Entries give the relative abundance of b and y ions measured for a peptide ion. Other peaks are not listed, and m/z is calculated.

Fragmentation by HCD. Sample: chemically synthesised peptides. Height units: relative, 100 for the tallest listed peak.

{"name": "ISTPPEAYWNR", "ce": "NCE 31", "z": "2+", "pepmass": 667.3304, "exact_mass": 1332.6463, "mz": [1220.57, 1133.54, 1045.50, 1032.49, 935.44, 838.38, 709.34, 638.30, 610.79, 567.27, 516.75, 468.22, 399.22, 302.17, 289.16, 201.12, 175.12], "I": [5, 4, 1, 28, 42, 9, 11, 12, 1, 2, 100, 36, 2, 1, 5, 12, 34], "label": ["y10", "y9", "b9", "y8", "y7", "y6", "y5", "y4", "y10++", "y9++", "y8++", "y7++", "b4", "b3", "y2", "b2", "y1"]}

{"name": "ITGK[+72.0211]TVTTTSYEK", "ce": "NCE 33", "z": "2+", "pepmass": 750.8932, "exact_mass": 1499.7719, "mz": [1387.70, 1286.65, 1229.63, 1029.51, 928.46, 829.39, 728.35, 694.35, 627.30, 615.32, 573.32, 526.25, 472.28, 439.22, 276.16, 272.16, 215.14, 147.11], "I": [15, 53, 8, 100, 50, 71, 25, 2, 19, 4, 2, 19, 6, 12, 33, 1, 25, 29], "label": ["y12", "y11", "y10", "y9", "y8", "y7", "y6", "y12++", "y5", "y10++", "b5", "y4", "b4", "y3", "y2", "b3", "b2", "y1"]}

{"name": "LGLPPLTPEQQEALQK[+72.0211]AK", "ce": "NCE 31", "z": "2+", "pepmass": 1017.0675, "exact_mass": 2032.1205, "mz": [1749.94, 1652.89, 1555.83, 1442.75, 1374.73, 1341.70, 1244.65, 1174.65, 1115.61, 932.01, 875.47, 730.45, 721.88, 692.43, 671.35, 659.41, 591.39, 478.30, 418.27, 381.25, 284.20, 218.15, 171.11, 147.11], "I": [1, 4, 2, 3, 1, 13, 1, 2, 4, 1, 100, 1, 1, 8, 2, 4, 2, 1, 1, 4, 2, 3, 1, 8], "label": ["y15", "y14", "y13", "y12", "b13", "y11", "y10", "b11", "y9", "y16++", "y15++", "y6", "y12++", "b7", "y11++", "y5", "b6", "b5", "y3", "b4", "b3", "y2", "b2", "y1"]}

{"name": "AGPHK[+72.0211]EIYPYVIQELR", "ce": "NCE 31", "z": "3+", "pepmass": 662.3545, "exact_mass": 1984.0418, "mz": [1228.60, 1180.64, 1065.54, 1017.57, 968.48, 920.52, 880.47, 849.43, 805.42, 757.46, 692.34, 658.39, 614.80, 590.82, 563.29, 545.30, 533.27, 509.29, 417.25, 346.67, 329.70, 288.20, 226.12, 175.12, 129.07], "I": [8, 3, 1, 63, 38, 53, 11, 9, 53, 59, 25, 62, 1, 2, 6, 45, 21, 12, 10, 5, 3, 24, 8, 100, 2], "label": ["b10", "y9", "b9", "y8", "b8", "y7", "y13++", "b14++", "b7", "y6", "b6", "y5", "b10++", "y9++", "b5", "y4", "b9++", "y8++", "y3", "b6++", "y5++", "y2", "b3", "y1", "b2"]}

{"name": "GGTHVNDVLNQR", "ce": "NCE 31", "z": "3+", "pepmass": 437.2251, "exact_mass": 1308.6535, "mz": [957.51, 893.45, 858.44, 780.36, 744.40, 681.30, 629.37, 598.31, 566.27, 530.30, 479.26, 452.23, 429.73, 417.22, 390.69, 353.16, 341.15, 303.18, 283.64, 265.66, 209.11, 175.12, 115.05], "I": [1, 1, 1, 16, 1, 48, 3, 5, 8, 100, 1, 11, 1, 73, 2, 5, 10, 14, 1, 5, 4, 23, 3], "label": ["y8", "b9", "y7", "b8", "y6", "b7", "y5", "y10++", "b6", "y4", "y8++", "b5", "y7++", "y3", "b8++", "b4", "b7++", "y2", "b6++", "y4++", "y3++", "y1", "b2"]}